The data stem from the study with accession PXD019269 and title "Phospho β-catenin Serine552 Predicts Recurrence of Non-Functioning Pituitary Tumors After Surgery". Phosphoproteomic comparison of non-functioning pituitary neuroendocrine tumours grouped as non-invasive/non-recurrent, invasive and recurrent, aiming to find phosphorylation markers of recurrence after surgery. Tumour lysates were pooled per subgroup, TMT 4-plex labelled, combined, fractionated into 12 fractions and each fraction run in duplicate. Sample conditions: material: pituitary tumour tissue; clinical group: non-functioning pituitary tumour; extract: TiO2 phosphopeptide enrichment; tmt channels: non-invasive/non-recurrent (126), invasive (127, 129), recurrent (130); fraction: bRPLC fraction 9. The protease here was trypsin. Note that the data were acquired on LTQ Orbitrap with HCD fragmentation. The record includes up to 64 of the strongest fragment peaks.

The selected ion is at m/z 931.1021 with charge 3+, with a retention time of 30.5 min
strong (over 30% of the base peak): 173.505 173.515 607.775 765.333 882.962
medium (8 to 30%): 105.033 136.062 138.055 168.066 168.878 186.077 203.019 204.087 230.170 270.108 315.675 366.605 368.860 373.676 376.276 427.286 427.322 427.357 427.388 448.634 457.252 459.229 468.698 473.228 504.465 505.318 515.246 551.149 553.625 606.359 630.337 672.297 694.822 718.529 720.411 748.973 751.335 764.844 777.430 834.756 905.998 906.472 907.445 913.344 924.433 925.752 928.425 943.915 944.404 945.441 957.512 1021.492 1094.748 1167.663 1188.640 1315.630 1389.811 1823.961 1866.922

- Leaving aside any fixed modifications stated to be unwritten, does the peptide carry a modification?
  Yes, as follows: a TMT 6/10/11-plex tag on the N-terminus and a TMT 6/10/11-plex tag on K21.

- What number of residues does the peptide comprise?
  21 amino acid residues.

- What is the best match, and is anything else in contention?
  - [+229.1629]-REDEGEPGDEGQLEDEGSQEK[+229.1629] (very strong, 99%)

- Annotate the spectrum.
  230.170: tag ion | 270.108: int(PGD) | 315.675: b3++ | 376.276: y1 | 473.228: b6++ | 505.318: y2 | 607.775: b9++ | 630.337: b3 | 672.297: b10++ | 720.411: y4 | 764.844: b12++ | 777.430: y5 | 906.472: y6 | 928.425: b6-NH3 | 945.441: b6 | 1021.492: y7

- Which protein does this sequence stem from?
  Transcription elongation factor A protein-like 3 (TCEAL3, Q969E4), residues 48 to 68.